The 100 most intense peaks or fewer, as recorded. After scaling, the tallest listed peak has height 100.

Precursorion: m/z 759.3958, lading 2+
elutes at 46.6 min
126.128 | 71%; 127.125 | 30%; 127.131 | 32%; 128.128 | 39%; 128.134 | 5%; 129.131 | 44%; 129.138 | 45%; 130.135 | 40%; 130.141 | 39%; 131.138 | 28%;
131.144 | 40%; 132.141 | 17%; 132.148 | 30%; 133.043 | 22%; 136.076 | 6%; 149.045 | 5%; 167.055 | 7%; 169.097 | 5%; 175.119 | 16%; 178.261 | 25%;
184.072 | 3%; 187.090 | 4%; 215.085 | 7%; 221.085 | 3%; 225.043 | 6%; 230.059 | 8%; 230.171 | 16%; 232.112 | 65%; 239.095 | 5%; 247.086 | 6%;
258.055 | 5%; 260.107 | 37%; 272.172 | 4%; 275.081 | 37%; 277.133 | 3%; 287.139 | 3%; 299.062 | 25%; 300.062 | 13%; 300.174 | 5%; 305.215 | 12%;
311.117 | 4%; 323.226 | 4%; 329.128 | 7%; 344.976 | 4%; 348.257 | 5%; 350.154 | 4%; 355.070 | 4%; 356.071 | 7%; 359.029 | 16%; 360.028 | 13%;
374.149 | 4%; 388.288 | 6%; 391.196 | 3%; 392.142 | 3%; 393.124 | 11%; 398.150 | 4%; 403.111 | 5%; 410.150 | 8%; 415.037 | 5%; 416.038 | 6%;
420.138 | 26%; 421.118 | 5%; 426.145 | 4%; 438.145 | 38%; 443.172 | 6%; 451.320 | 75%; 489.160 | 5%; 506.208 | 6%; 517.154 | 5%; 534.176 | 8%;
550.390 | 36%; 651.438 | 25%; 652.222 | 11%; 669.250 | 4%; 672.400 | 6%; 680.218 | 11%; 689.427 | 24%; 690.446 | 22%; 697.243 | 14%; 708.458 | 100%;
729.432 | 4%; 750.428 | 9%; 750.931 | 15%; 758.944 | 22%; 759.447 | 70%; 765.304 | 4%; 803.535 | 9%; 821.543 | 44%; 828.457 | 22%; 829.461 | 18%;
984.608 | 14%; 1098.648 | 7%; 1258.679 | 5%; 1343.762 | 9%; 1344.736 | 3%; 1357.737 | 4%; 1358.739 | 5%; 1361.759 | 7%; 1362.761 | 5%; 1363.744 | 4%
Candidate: C(+57.02)VC(+57.02)NYLGTVK(+304.21) (near certain)
Chemical formula: C59[13C]7H109N15[15N]2O19S2
Mass error: +4.5 ppm
Cleavages seen: 9 of 9
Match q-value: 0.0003
Protein: Laminin subunit beta-1 (Lamb1, P02469)
Location: 1028-1037
Observed mass: 1516.777 Da
Order not shown by the fragments: none
Fragment annotation:
- tag reporter, 126.128
- tag reporter, 127.125
- tag reporter, 127.131
- tag reporter, 128.128
- tag reporter, 128.134
- tag reporter, 129.131
- tag reporter, 129.138
- tag reporter, 130.135
- tag reporter, 130.141
- tag reporter, 131.138
- tag reporter, 131.144
- tag reporter, 132.141
- tag reporter, 132.148
- Imm-C(cam), 133.043
- Imm-Y, 136.076
- a2+, 232.112
- C(+57.02)N-CO internal, 247.086
- b2+, 260.107
- C(+57.02)N internal, 275.081
- cleaved tag, 305.215
- VC(+57.02)N internal, 374.149
- NYL internal, 391.196
- a3+, 392.142
- b3+, 420.138
- C(+57.02)NY internal, 438.145
- y1+, 451.320
- b4-NH3+, 517.154
- b4+, 534.176
- y2+, 550.390
- y3+, 651.438
- a5+, 669.250
- b5-NH3+, 680.218
- y4-H2O+, 690.446
- b5+, 697.243
- y4+, 708.458
- y5-H2O+, 803.535
- y5+, 821.543
- y6+, 984.608
- y7+, 1098.648
- y8+, 1258.679
- y9+, 1357.737
- y9+ iso1, 1358.739

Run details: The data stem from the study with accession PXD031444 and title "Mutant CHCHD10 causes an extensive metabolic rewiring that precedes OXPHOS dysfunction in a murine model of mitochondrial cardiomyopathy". The sample under study is from Mus musculus. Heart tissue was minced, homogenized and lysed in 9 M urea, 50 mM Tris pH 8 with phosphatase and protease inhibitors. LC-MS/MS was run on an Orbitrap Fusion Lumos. Experimental condition: material: heart. The proteins were cleaved with trypsin. Acquisition: HCD on Orbitrap Fusion Lumos.